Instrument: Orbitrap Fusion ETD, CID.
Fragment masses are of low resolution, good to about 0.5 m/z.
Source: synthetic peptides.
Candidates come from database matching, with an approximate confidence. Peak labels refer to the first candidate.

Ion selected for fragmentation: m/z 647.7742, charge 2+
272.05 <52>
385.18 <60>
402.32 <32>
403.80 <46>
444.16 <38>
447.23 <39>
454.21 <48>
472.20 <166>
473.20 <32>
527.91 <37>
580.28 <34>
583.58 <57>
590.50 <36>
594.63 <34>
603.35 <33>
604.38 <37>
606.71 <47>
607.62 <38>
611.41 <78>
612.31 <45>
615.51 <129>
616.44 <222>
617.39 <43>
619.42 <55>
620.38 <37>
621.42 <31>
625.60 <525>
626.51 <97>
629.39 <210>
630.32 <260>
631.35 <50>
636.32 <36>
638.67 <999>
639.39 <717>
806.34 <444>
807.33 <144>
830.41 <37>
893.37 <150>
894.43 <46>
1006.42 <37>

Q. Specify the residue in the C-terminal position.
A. Arginine, i.e. R.

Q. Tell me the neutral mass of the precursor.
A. Neutral mass = 2 × (m/z − 1.00728) = 1293.534 Da.

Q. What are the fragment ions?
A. y4 at 580.28 | y6 at 806.34 | y6++ at 403.80 | y7 at 893.37 | y7++ at 447.23 | y8 at 1006.42 | b3 at 402.32 | b2-NH3 at 272.05 | b3-NH3 at 385.18 | b4-NH3 at 472.20 | precursor-H2O++ at 638.67 | b4-NH3 M+1 at 473.20 | y6 M+1 at 807.33 | y7 M+1 at 894.43

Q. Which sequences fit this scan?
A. QC[Carbamidomethyl]LSPEEM[Oxidation]ER (confidence 0.99)

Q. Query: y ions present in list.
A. y4, y6, y7 and y8.

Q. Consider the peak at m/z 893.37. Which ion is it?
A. m/z 893.37 is due to y7, that is, the last 7 residues (SPEEMER), charge 1+.

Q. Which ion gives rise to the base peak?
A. You are looking at precursor-H2O++ at m/z 638.67, which corresponds to the whole peptide after loss of water.

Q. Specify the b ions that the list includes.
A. b3.